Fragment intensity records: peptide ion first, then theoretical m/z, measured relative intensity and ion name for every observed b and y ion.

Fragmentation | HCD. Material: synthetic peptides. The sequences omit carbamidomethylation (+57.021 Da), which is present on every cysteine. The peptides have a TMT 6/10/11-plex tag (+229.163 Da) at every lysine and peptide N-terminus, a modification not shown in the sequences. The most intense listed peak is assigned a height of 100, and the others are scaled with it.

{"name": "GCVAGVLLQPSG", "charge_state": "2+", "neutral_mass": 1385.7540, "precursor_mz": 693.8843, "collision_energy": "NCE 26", "mz_array": [163.071, 260.124, 388.183, 546.291, 617.328, 674.349, 773.418, 886.502, 999.586, 1127.644], "intensity_array": [4, 75, 4, 3, 4, 12, 57, 51, 36, 100], "annotation": ["y2", "y3", "y4", "b3", "b4", "b5", "b6", "b7", "b8", "b9"]}

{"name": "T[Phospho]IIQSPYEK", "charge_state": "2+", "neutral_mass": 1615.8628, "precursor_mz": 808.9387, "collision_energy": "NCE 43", "mz_array": [376.276, 411.184, 505.318, 524.268, 637.352, 668.382, 765.434, 852.466, 980.525, 1093.609, 1206.693], "intensity_array": [88, 29, 40, 4, 5, 17, 100, 41, 11, 9, 4], "annotation": ["y1", "b1", "y2", "b2", "b3", "y3", "y4", "y5", "y6", "y7", "y8"]}

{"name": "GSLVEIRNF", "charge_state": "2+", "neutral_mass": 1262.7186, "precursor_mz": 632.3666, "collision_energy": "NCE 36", "mz_array": [166.086, 280.129, 287.192, 374.224, 436.230, 487.308, 492.806, 549.314, 549.827, 586.376, 678.357, 715.419, 777.425, 828.503, 890.509, 977.541], "intensity_array": [4, 8, 8, 14, 6, 42, 46, 80, 18, 56, 5, 100, 6, 14, 4, 5], "annotation": ["y1", "y2", "b1", "b2", "y3", "b3", "b7^2", "y4", "b8^2", "b4", "y5", "b5", "y6", "b6", "y7", "y8"]}

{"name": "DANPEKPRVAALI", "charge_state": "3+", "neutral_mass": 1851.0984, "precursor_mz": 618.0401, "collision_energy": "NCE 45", "mz_array": [132.102, 245.186, 345.197, 416.234, 530.277, 548.874, 557.319, 627.330, 661.922, 683.896, 718.943, 733.430, 739.482, 754.462, 756.373, 768.949, 804.467, 1096.740, 1322.836], "intensity_array": [27, 19, 99, 48, 100, 7, 67, 3, 12, 2, 2, 2, 18, 5, 17, 8, 4, 2, 4], "annotation": ["y1", "y2", "b1", "b2", "b3", "y8^2", "b6^2", "b4", "y10^2", "b8^2", "y11^2", "b9^2", "y7", "y12^2", "b5", "b10^2", "b11^2", "y8", "y10"]}

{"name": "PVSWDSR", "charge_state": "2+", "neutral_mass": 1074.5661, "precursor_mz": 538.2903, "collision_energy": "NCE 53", "mz_array": [175.119, 262.151, 327.223, 377.178, 426.291, 513.323, 650.289], "intensity_array": [48, 100, 2, 2, 14, 9, 1], "annotation": ["y1", "y2", "b1", "y3", "b2", "b3", "y5"]}

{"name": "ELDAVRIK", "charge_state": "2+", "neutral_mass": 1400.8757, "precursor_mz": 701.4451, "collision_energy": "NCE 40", "mz_array": [359.213, 376.276, 408.287, 457.269, 465.800, 472.297, 489.360, 522.342, 587.324, 645.461, 744.529, 757.429, 815.566, 913.530, 930.593, 1026.615, 1043.677], "intensity_array": [63, 71, 65, 18, 4, 19, 34, 20, 100, 6, 5, 23, 88, 26, 20, 14, 35], "annotation": ["b1", "y1", "y5^2", "b6^2", "y6^2", "b2", "y2", "y7^2", "b3", "y3", "y4", "b5", "y5", "b6", "y6", "b7", "y7"]}

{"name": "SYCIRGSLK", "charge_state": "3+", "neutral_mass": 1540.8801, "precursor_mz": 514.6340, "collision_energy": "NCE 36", "mz_array": [245.184, 317.202, 376.276, 395.261, 451.803, 455.244, 480.266, 483.755, 489.360, 527.271, 531.818, 576.392, 583.813, 613.350, 633.413, 640.296, 753.380, 789.514], "intensity_array": [4, 17, 89, 7, 8, 34, 36, 6, 39, 8, 8, 24, 11, 18, 100, 77, 21, 4], "annotation": ["y2^2", "b1", "y1", "y5^2", "y6^2", "b5^2", "b2", "b6^2", "y2", "b7^2", "y7^2", "y3", "b8^2", "y8^2", "y4", "b3", "b4", "y5"]}

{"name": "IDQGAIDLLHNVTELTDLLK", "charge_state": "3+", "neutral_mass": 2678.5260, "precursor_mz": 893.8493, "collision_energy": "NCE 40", "mz_array": [343.254, 376.276, 458.281, 489.360, 586.340, 602.444, 643.361, 653.372, 710.393, 714.398, 717.471, 759.927, 818.518, 827.482, 931.603, 942.509, 1039.552, 1055.593, 1060.645, 1161.693, 1168.677, 1260.761, 1374.804], "intensity_array": [18, 71, 34, 25, 9, 33, 17, 11, 16, 41, 13, 3, 18, 13, 14, 100, 2, 48, 8, 13, 39, 5, 4], "annotation": ["b1", "y1", "b2", "y2", "b3", "y3", "b4", "b10^2", "b11^2", "b5", "y4", "b12^2", "y5", "b6", "y6", "b7", "b17^2", "b8", "y7", "y8", "b9", "y9", "y10"]}

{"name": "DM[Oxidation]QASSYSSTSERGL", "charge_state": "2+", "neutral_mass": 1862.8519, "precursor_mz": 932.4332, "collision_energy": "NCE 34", "mz_array": [189.123, 345.197, 474.267, 492.233, 561.299, 620.291, 662.347, 691.328, 749.379, 778.360, 836.411, 838.375, 865.392, 866.886, 999.474, 1028.456, 1086.506, 1115.488, 1173.538, 1244.575, 1372.634, 1519.669], "intensity_array": [4, 100, 7, 14, 19, 17, 14, 14, 16, 11, 29, 15, 20, 5, 24, 10, 25, 9, 40, 33, 25, 8], "annotation": ["y2", "b1", "y4", "b2", "y5", "b3", "y6", "b4", "y7", "b5", "y8", "b13^2", "b6", "b14^2", "y9", "b7", "y10", "b8", "y11", "y12", "y13", "y14"]}